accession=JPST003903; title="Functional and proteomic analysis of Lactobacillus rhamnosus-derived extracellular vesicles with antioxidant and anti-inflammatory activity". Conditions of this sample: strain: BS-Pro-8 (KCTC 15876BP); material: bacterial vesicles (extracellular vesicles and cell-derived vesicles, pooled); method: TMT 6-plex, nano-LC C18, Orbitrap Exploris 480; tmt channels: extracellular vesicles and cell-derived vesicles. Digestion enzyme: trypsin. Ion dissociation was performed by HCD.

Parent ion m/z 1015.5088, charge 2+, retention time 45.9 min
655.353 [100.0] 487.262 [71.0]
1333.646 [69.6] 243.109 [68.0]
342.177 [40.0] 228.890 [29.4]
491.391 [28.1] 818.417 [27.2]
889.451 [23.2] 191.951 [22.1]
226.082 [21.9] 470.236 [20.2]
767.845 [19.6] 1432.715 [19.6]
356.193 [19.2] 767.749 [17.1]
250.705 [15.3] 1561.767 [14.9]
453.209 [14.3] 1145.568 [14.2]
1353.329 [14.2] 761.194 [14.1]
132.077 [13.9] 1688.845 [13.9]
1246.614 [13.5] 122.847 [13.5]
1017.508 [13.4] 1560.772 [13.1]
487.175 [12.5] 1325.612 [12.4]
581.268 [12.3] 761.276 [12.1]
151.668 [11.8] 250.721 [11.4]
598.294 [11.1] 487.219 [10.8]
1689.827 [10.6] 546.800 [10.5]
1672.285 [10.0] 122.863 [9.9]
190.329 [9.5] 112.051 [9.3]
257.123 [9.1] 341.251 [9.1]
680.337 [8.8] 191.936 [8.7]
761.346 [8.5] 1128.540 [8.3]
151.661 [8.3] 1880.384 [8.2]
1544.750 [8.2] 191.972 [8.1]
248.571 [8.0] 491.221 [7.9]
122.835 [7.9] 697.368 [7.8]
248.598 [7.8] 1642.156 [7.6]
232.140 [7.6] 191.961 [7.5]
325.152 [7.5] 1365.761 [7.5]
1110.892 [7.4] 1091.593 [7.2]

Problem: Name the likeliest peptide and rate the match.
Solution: NQVQQVSTQQAYPAPGTGR [firm, 99%]

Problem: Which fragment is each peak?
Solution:
m/z 655.35: y7
m/z 487.26: y5
m/z 1333.65: y13
m/z 243.11: b2
m/z 342.18: b3
m/z 818.42: y8
m/z 889.45: y9
m/z 226.08: b2-NH3
m/z 470.24: b4
m/z 1432.72: y14
m/z 356.19: QVQ internal
m/z 1561.77: y15 iso1
m/z 453.21: b4-NH3
m/z 1145.57: y11
m/z 1688.85: y16
m/z 1246.61: y12
m/z 1017.51: y10
m/z 1560.77: y15
m/z 581.27: b5-NH3
m/z 598.29: b5
m/z 257.12: QQ internal
m/z 680.34: b6-NH3
m/z 1128.54: y11-NH3
m/z 491.22: QQAY internal
m/z 697.37: b6
m/z 232.14: y2
m/z 325.15: b3-NH3

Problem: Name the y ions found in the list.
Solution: y2, y5, y7, y8, y9, y10, y11, y12, y13, y14, y15 and y16.

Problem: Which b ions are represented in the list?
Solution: b2, b3, b4, b5 and b6.

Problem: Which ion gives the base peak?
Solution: m/z 655.353 is assigned as y7, that is, the last 7 residues (PAPGTGR), charge 1+.